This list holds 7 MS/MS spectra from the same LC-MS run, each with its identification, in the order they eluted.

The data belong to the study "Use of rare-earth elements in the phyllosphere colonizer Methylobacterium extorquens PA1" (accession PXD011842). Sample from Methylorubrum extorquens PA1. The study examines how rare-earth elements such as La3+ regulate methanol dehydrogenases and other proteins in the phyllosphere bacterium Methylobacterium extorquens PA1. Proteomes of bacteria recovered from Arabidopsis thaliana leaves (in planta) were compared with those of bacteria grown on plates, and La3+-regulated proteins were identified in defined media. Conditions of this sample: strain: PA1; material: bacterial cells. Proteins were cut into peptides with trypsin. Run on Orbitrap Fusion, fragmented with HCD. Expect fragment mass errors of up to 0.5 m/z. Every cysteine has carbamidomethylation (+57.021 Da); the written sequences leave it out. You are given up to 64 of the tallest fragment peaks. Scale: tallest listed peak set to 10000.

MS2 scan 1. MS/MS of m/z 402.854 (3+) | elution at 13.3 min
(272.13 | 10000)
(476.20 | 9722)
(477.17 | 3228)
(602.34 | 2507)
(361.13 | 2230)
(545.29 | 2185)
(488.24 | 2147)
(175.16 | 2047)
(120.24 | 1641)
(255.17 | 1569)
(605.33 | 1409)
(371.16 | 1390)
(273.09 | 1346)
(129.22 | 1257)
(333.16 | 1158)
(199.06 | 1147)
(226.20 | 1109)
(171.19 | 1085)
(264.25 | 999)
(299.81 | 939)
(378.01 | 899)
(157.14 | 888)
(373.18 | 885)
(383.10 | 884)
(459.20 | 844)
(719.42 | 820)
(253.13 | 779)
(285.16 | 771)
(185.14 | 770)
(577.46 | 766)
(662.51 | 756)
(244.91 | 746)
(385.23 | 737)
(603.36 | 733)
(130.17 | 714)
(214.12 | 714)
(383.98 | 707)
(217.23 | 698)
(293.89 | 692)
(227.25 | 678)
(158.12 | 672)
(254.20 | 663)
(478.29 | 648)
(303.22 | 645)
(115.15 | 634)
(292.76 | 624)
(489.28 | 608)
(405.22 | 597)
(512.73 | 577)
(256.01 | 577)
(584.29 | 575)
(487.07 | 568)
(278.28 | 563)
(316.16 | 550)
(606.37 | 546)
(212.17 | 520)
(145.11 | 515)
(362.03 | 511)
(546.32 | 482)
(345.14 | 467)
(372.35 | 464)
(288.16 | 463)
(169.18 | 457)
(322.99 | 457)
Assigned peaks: 175.16 is y1 +R, 272.13 is y2 +P, 488.24 is y4 +SE, 545.29 is y5 +G, 602.34 is y6 +G, 214.12 is b2 +RG, 361.13 is b3 +F, 476.20 is b4 +D, 605.33 is b5 +E, 303.22 is b5^2, 719.42 is b7 +GG, 157.14 is y1-18, 255.17 is y2-17, 264.25 is y5-18^2, 333.16 is a3, 459.20 is b4-17 or b9-18^2, 362.03 is b3 M+1, 477.17 is b4 M+1, 489.28 is y4 M+1, 546.32 is y5 M+1, 603.36 is y6 M+1, 606.37 is b5 M+1
Peptide call: RGFDEGGSEPR [99%]
Monoisotopic mass: 1205.5425 Da; Residues the ladder does not order: R1-G2, S8-E9

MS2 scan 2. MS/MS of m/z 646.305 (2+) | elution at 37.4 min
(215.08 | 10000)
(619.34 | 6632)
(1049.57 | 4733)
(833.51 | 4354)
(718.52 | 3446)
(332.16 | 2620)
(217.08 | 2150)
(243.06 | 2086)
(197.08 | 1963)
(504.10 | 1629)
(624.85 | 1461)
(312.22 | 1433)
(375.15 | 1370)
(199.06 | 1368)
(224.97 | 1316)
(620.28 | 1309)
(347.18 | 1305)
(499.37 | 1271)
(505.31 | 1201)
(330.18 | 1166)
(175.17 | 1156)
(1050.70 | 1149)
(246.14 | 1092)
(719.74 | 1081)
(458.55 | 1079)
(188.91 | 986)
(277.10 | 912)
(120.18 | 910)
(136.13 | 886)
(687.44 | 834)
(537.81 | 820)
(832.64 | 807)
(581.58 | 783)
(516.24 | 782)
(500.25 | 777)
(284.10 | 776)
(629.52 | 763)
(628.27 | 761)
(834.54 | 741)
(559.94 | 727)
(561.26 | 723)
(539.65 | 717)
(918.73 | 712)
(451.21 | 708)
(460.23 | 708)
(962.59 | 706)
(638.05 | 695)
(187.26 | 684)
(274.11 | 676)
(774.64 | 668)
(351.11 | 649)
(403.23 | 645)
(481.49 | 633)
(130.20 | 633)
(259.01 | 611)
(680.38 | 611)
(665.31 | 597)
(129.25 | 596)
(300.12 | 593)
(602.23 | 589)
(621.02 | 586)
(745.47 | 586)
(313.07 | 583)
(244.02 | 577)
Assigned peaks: 175.17 is y1 +R, 274.11 is y2 +V, 375.15 is y3 +T, 504.10 is y4 +E, 619.34 is y5 +D, 718.52 is y6 +V, 833.51 is y7 +D, 962.59 is y8 +E, 1049.57 is y9 +S, 243.06 is b2 +EI, 330.18 is b3 +S, 602.23 is y5-17, 224.97 is b2-18, 312.22 is b3-18, 215.08 is a2, 620.28 is y5 M+1, 834.54 is y7 M+1, 1050.70 is y9 M+1
Peptide call: EISEDVDETVR [99%]
Monoisotopic mass: 1290.5939 Da; Source protein: Histidinol dehydrogenase (hisD, A0AAX3WNW1); Residues: 24-34; Residues the ladder does not order: E1-I2

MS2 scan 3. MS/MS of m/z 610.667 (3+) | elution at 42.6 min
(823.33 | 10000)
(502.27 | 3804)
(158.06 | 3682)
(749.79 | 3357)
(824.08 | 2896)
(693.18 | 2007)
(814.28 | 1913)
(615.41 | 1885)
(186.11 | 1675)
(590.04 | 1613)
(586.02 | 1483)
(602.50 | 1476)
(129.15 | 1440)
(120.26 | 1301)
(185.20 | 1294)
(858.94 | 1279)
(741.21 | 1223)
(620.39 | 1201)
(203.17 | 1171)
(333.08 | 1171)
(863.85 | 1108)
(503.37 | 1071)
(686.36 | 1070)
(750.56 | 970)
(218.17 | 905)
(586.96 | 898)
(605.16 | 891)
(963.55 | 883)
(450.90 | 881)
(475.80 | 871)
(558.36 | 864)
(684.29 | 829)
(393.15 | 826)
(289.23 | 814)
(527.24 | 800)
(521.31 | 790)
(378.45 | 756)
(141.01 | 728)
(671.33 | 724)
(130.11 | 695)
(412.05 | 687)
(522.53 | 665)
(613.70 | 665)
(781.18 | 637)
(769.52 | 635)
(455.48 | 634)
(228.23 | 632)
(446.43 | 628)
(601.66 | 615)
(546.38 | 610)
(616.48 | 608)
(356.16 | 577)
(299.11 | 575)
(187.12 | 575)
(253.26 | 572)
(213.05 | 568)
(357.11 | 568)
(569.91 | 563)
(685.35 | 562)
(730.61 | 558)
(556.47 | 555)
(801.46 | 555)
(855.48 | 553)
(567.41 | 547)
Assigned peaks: 218.17 is y2 +AK, 289.23 is y3 +A, 502.27 is y6 +GGV, 615.41 is y7 +L, 749.79 is y16^2, 823.33 is y17^2 +F, 858.94 is y18^2 +A, 186.11 is b2 +NA, 333.08 is b3 +F, 602.50 is b5 +IR, 129.15 is y1-18, 158.06 is a2, 855.48 is a8, 693.18 is y15^2 or b14^2, 503.37 is y6 M+1, 616.48 is y7 M+1
Peptide call: NAFIRPSPSSGTLGGVAAK [99%]
Monoisotopic mass: 1828.9795 Da; Source protein: GTPase/ATPase (meaB, Q8RPA0); Residues: 117-135; Residues the ladder does not order: I4-R5, P6-T12, G14-V16, A18-K19

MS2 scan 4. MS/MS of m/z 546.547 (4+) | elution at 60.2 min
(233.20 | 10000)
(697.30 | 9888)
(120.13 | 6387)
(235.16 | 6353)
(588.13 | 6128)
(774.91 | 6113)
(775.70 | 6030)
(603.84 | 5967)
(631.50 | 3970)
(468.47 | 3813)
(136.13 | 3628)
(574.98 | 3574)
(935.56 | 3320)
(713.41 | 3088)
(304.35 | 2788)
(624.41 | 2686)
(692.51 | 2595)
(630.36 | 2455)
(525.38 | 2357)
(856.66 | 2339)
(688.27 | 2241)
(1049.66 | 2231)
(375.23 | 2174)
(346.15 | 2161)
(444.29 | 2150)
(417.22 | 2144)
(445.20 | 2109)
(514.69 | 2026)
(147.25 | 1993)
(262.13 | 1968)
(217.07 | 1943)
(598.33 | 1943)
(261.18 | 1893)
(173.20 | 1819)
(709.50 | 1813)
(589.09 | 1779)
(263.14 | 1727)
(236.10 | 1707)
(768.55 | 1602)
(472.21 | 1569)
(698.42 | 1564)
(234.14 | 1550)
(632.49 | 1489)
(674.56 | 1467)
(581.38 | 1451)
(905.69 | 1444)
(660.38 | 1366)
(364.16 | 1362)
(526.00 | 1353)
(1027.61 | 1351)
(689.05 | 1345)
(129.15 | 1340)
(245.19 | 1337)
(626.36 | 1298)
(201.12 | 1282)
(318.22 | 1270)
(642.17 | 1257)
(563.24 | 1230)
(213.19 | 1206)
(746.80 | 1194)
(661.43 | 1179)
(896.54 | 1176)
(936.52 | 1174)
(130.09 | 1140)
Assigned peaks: 147.25 is y1 +K, 444.29 is y4 +PTV, 581.38 is y5 +H, 709.50 is y6 +K, 935.56 is y8 +PE, 468.47 is y8^2, 1049.66 is y9 +N, 525.38 is y9^2, 574.98 is y10^2 +V, 631.50 is y11^2 +L, 697.30 is y12^2 +M, 774.91 is y14^2 +GV, 856.66 is y15^2 +Y, 603.84 is y16^3 +P, 261.18 is b2 +LF, 375.23 is b3 +N, 472.21 is b4 +P, 129.15 is y1-18, 233.20 is a2, 692.51 is b6 or y6-17, 120.13 is immonium F, 136.13 is immonium Y, 936.52 is y8 M+1
Peptide call: LFNPYGVMLVNPEKHPTVK [99%]
Monoisotopic mass: 2182.1609 Da; Residues the ladder does not order: L1-F2, G6-V7, P12-E13, P16-V18

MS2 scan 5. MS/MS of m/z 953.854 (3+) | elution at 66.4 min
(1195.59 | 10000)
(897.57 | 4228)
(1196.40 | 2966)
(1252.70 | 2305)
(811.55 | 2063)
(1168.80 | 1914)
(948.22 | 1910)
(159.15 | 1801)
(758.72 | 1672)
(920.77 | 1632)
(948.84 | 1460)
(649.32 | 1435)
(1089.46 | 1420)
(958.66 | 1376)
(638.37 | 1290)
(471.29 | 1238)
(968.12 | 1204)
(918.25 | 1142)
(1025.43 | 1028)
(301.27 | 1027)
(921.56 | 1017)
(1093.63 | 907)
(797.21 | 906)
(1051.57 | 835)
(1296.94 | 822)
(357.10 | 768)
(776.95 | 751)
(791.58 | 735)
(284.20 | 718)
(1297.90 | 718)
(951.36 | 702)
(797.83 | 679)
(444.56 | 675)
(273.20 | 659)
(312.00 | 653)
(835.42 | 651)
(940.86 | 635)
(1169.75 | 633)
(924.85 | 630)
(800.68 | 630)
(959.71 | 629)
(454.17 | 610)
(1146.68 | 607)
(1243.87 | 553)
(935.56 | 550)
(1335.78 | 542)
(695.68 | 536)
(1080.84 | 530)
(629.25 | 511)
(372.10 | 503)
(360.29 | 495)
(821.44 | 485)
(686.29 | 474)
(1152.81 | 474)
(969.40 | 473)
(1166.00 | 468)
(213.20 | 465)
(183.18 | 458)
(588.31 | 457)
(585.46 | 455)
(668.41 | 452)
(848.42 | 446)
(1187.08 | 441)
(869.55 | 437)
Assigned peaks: 444.56 is y4, 758.72 is y8, 958.66 is y10 +TV, 1168.80 is y12 +PI, 1296.94 is y13 +K, 649.32 is y13^2, 918.25 is y18^2, 1089.46 is y21^2 +QDV, 1146.68 is y22^2 +D, 1195.59 is y23^2 +P, 797.21 is y23^3, 897.57 is y25^3 +WN, 357.10 is b3 +VAW, 471.29 is b4 +N, 811.55 is b7 +PDQ, 1051.57 is b19^2, 1025.43 is y20^2 or b9, 948.22 is precursor-18^3, 159.15 is immonium W, 959.71 is y10 M+1, 1169.75 is y12 M+1, 1297.90 is y13 M+1
Peptide call: VAWNPDQDVVRPADKPITVTGGVVGLR [90%]
Monoisotopic mass: 2858.5403 Da; Source protein: Dihydroxy-acid dehydratase (ilvD, A0A1P8QVI2); Residues: 362-388; Residues the ladder does not order: V1-A2, D8-V9, V10-D14, P16-I17, T18-V19, T20-V23, V24-R27

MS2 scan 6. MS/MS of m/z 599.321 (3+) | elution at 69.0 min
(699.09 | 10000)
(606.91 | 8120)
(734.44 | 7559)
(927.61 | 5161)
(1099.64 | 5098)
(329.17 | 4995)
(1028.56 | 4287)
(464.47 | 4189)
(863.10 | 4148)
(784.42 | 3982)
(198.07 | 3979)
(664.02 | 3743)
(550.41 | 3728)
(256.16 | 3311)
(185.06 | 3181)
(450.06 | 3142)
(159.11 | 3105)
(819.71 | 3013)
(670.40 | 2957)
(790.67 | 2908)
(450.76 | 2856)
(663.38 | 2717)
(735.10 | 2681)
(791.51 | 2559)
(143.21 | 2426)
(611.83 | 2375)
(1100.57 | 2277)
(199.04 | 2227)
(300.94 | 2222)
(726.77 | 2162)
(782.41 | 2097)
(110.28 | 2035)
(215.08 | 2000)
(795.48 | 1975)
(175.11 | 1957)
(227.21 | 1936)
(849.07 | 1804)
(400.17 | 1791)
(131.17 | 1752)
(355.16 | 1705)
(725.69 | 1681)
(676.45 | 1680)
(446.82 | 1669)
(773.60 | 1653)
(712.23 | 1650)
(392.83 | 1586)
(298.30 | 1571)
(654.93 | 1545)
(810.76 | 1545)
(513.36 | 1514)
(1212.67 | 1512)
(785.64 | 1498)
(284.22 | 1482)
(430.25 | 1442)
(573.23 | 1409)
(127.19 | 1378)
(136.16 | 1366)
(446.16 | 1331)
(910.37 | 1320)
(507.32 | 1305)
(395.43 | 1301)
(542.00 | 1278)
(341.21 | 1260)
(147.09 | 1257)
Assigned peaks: 175.11 is y1 +R, 430.25 is y4 +LAA, 676.45 is y6 +MD, 927.61 is y8 +HN, 464.47 is y8^2, 1028.56 is y9 +T, 1099.64 is y10 +A, 550.41 is y10^2, 1212.67 is y11 +I, 606.91 is y11^2, 663.38 is y12^2 +L, 699.09 is y13^2 +A, 734.44 is y14^2 +A, 819.71 is y16^2 +GL, 863.10 is y17^2 +S, 159.11 is b2 +AS, 329.17 is b4 +GL, 400.17 is b5 +A, 198.07 is b3-18, 131.17 is a2, 790.67 is y7 or y15^2, 110.28 is immonium H, 1100.57 is y10 M+1
Peptide call: ASGLAALIATHNMDLAAR [99%]
Monoisotopic mass: 1794.9411 Da; Residues the ladder does not order: G3-L4, H11-N12, M13-D14, L15-A17

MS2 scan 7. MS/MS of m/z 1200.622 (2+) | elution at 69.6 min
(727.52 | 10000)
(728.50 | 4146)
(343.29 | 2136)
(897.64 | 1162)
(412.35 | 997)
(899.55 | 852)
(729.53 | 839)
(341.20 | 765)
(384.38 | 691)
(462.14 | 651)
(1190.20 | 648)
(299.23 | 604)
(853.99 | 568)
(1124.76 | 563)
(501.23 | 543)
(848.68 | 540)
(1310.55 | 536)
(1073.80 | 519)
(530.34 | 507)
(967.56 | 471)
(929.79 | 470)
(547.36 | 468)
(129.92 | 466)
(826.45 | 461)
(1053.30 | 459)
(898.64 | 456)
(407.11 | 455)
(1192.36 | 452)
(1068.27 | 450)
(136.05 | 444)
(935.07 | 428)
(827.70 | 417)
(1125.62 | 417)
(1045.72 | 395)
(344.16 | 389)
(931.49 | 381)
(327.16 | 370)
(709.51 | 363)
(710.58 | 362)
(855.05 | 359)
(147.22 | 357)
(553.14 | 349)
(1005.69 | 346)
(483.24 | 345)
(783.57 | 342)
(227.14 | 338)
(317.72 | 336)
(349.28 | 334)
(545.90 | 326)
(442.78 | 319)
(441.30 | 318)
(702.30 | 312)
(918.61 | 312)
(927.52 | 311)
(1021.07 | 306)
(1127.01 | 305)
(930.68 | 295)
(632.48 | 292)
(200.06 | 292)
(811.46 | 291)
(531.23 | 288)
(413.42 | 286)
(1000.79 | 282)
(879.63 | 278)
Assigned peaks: 147.22 is y1 +K, 343.29 is y3 +PV, 501.23 is y5 +GT, 727.52 is y7 +PE, 826.45 is y8 +V, 897.64 is y9 +A, 1124.76 is y11 +NI, 227.14 is b2 +II, 341.20 is b3 +N, 412.35 is b4 +A, 632.48 is b6 +YG, 709.51 is y7-18, 879.63 is y9-18, 702.30 is b7-17, 384.38 is a4, 547.36 is a5, 136.05 is immonium Y, 413.42 is b4 M+1, 728.50 is y7 M+1, 898.64 is y9 M+1, 1125.62 is y11 M+1
Peptide call: IINAYGSSGNEGINIAVPEGTPVK [90%]
Monoisotopic mass: 2399.2333 Da; Residues the ladder does not order: Y5-G6, S7-I13, N14-I15, P18-E19, G20-T21, P22-V23